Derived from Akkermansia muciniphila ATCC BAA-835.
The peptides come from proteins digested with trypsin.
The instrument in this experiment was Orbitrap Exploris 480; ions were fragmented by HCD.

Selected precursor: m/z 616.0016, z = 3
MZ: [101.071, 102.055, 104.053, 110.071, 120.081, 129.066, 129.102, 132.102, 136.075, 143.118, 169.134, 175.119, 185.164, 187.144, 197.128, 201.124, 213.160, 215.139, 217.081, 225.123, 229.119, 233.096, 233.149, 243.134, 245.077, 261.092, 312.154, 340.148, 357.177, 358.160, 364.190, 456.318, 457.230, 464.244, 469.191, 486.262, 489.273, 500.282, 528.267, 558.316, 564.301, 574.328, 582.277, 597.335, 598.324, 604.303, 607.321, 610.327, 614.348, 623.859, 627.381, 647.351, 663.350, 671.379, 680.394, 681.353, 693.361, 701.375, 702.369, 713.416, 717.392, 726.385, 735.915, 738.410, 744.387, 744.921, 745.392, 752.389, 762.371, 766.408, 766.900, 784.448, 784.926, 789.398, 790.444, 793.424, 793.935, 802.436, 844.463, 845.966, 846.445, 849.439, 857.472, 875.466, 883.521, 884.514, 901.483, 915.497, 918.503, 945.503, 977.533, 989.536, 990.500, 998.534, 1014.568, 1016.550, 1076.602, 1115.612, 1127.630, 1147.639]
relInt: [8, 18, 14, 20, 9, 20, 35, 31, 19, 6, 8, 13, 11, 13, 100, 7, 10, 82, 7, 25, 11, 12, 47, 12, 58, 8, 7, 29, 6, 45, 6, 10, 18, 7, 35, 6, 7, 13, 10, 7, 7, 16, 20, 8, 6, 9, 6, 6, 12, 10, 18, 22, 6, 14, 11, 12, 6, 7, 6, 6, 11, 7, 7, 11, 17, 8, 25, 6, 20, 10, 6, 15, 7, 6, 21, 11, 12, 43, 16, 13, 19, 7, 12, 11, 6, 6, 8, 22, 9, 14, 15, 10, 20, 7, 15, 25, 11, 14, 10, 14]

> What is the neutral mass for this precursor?
Result 1844.983 Da; calc: (m/z − 1.00728) × 3.

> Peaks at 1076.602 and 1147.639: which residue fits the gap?
They sit 71.037 apart, and that matches alanine (A) (residue mass 71.037).

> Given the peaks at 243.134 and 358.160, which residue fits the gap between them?
Subtraction gives 115.026, which matches the residue mass of aspartate (D) (115.027).

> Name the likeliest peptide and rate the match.
EIDELVAVKEKDIMTI
Estimated confidence: very strong, 99%

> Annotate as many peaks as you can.
a1 = 102.055 | immonium M = 104.053 | y1 = 132.102 | a2 = 215.139 | b2-H2O = 225.123 | y2 = 233.149 | b2 = 243.134 | b3-H2O = 340.148 | b3 = 358.160 | y3 = 364.190 | internal DELV = 457.230 | b4-H2O = 469.191 | y8^2 = 489.273 | y10^2 = 574.328 | b5-H2O = 582.277 | p-NH3^3 = 610.327 | y11^2 = 623.859 | y12^2 = 680.394 | y13-H2O^2 = 735.915 | y13^2 = 744.921 | b7-H2O = 752.389 | y14-H2O^2 = 793.424 | y14^2 = 802.436 | y7 = 849.439 | y8 = 977.533 | y9 = 1076.602 | y10 = 1147.639
Likely also present: GALDLDFPEVR, 2+, precursor 616.32. Ions: b2 = 129.066 | y1 = 175.119 | b4 = 357.177 | y4 = 500.282 | y5 = 647.351 | y7 = 875.466